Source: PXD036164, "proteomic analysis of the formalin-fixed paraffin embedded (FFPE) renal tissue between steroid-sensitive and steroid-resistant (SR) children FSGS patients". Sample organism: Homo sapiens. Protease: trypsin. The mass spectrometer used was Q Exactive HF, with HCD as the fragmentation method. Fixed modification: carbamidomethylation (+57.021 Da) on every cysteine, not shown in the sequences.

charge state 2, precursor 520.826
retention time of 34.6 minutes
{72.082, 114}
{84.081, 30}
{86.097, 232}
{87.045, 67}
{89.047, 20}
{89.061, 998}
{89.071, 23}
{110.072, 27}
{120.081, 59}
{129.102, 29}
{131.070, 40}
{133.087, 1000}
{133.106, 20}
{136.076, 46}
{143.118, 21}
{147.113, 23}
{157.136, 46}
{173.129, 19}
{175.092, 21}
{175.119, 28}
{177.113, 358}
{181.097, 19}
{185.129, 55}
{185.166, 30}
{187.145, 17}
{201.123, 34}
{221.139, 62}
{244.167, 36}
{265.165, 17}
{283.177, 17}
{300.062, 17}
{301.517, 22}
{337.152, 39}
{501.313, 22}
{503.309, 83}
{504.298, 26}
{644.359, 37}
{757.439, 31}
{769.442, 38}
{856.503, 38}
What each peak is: 147.11 = y1 +K, 244.17 = y2 +P, 644.36 = y6, 757.44 = y7 +L, 856.50 = y8 +V, 185.13 = b2 +AL, 129.10 = y1-H2O, 283.18 = y3-H2O, 157.14 = a2, 72.08 = immonium V, 84.08 = immonium K-NH3, 86.10 = immonium L/I
Best match: ALVLTEIGPK
ID confidence: 0.99
Mods: none | Chemical formula: C48H85N11O14 | Intensity explained: 18% | Cleavages seen: 5 of 9 | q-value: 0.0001 | Source protein: Inositol monophosphatase 2 (IMPA2, O14732) | Observed mass: 1039.637 Da | Residues whose order the peaks leave open: A1-L2, T5-G8